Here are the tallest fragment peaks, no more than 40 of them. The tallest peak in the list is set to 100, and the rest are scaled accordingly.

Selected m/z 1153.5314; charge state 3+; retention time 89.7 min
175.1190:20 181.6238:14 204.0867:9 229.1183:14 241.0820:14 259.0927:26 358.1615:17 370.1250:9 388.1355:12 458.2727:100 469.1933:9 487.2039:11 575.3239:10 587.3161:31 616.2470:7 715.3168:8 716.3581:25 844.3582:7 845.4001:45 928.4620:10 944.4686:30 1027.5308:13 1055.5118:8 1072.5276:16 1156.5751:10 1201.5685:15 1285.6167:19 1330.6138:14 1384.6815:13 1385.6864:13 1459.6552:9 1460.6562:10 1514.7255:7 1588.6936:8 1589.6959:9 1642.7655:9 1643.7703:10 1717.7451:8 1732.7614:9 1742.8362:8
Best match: IKAEVEEEVEEVEEVEEEEEQVEEEPSVR
Confidence: firm, 99%
Alternatives: none found
PTMs: none; Theoretical neutral mass: 3457.5632 Da; Mass error: +2.7 ppm; Bonds covered: 18 of 28; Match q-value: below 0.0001; Precursor neutral mass: 3457.572 Da; Order not fixed by the main ion series: I1-E8, P26-V28
Fragment annotation: 458.27 y4 | 845.40 y7 | 587.32 y5 | 944.47 y8 | 259.09 int(EE) | 716.36 y6 | 175.12 y1 | 1285.62 b11 | 358.16 int(EVE) | 1072.53 y9 | 1201.57 y10 | 1330.61 y11 | 241.08 int(EE-H2O) | 229.12 int(EV) | 1385.69 b12 M+1 | 1384.68 b12 | 1027.53 b9 | 388.14 int(EEE) | 487.20 int(EVEE) | 1156.58 b10 | 1643.77 b14 M+1 | 928.46 b8 | 1460.66 y12 M+1 | 370.13 int(EEE-H2O) | 1459.66 y12 | 1589.70 y13 M+1 | 1642.77 b14 | 1717.75 y14 | 1588.69 y13

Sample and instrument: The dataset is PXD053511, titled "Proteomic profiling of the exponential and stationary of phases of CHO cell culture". Sample species: Cricetulus griseus. Experimental condition: strain: CHO-K1GS (non-antibody producing); material: cell pellet; medium: CD FortiCHO with 4 mM L-glutamine; treatment: cycloheximide before harvest; dose: 100 µg/ml for 5 min; time: 96 h (exponential phase). Proteolysis: trypsin. Recorded with HCD fragmentation (instrument: Orbitrap Eclipse).